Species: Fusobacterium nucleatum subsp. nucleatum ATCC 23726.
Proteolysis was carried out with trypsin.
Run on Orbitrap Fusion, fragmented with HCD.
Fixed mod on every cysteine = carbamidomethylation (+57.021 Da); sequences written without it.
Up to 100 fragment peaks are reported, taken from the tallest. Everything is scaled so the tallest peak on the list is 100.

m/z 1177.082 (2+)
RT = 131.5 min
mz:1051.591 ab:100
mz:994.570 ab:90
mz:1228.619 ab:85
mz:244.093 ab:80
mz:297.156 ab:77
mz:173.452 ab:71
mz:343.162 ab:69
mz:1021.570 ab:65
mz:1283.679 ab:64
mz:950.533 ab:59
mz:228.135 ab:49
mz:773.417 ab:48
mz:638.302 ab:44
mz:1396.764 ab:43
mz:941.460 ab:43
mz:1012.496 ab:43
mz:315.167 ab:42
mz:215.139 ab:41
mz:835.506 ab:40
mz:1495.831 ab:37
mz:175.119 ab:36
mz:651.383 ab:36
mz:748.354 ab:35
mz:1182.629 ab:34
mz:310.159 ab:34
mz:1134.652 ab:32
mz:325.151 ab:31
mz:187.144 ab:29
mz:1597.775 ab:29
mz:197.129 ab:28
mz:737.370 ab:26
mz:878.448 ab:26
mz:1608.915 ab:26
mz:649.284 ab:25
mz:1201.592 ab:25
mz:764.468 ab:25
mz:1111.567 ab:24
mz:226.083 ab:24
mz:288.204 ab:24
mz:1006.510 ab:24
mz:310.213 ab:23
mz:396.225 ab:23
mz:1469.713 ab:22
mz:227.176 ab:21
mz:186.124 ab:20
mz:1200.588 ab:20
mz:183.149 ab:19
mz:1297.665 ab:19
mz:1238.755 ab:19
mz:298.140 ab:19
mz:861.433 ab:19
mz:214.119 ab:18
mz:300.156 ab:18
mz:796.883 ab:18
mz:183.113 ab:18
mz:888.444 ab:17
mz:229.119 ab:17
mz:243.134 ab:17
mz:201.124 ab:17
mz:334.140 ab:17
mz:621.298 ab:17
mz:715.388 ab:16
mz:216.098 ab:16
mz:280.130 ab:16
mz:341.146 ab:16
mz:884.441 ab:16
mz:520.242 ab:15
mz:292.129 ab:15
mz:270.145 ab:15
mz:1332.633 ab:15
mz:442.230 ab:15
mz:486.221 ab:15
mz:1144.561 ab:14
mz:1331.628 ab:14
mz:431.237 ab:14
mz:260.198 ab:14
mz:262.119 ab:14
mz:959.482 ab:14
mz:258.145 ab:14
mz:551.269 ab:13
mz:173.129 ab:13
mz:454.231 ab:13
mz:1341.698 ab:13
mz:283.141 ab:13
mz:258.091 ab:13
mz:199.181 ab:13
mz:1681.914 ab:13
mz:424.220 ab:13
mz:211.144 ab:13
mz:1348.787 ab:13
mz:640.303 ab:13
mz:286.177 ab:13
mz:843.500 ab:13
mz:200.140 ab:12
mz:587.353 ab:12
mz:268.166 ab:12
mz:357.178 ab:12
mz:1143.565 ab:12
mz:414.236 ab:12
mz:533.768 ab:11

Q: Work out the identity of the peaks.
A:
mz,ion
216.098,a2
226.083,b2-H2O
228.135,int VGA
244.093,b2
258.145,int TVG
260.198,y2
268.166,int SVV-H2O
286.177,int SVV
315.167,a3
325.151,b3-H2O
343.162,b3
414.236,a4
424.220,b4-H2O
442.230,b4
551.269,y4
638.302,y5
737.370,y6
884.441,b9
1012.496,y9
1111.567,y10
1297.665,y12
1469.713,b16
1597.775,y16

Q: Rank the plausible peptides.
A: ENVVNTVGAGDSVVAGFVSCMLK (0.99)

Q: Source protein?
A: 1-phosphofructokinase (pfkB, D5RB97), residues 246 to 268.

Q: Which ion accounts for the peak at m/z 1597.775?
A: The m/z 1597.775 peak is y16, meaning the last 16 residues (GAGDSVVAGFVSCMLK), charge 1+.

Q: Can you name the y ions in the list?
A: y2, y4, y5, y6, y9, y10, y12 and y16.